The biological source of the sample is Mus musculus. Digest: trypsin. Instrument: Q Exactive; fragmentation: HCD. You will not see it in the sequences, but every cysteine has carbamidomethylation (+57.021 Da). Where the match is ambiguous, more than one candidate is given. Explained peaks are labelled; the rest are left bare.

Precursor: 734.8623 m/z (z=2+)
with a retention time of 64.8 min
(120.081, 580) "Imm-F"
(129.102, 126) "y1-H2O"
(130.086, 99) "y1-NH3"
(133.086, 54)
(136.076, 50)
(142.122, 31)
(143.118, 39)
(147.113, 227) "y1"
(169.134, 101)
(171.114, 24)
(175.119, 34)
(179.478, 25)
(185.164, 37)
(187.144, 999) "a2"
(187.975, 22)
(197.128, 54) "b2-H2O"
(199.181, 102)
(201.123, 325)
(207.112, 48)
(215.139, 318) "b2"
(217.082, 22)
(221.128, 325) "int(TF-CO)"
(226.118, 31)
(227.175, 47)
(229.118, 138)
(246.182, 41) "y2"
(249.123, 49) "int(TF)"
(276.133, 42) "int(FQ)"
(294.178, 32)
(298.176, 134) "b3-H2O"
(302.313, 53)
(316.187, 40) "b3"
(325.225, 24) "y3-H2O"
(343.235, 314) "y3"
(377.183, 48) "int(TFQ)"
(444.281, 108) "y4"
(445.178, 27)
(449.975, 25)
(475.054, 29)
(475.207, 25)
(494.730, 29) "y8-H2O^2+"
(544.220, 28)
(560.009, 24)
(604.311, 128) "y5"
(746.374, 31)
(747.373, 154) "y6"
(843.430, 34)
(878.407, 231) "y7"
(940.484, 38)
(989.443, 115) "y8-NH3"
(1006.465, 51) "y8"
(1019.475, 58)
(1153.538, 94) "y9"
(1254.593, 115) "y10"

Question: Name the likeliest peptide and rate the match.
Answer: TITFQME(me)CTPVK
Match confidence: 0.90
Not ruled out: -

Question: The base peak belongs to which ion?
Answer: m/z 187.144 corresponds to a2, i.e. the first 2 residues (TI), charge 1+, minus CO.

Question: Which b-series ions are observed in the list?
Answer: b2 and b3.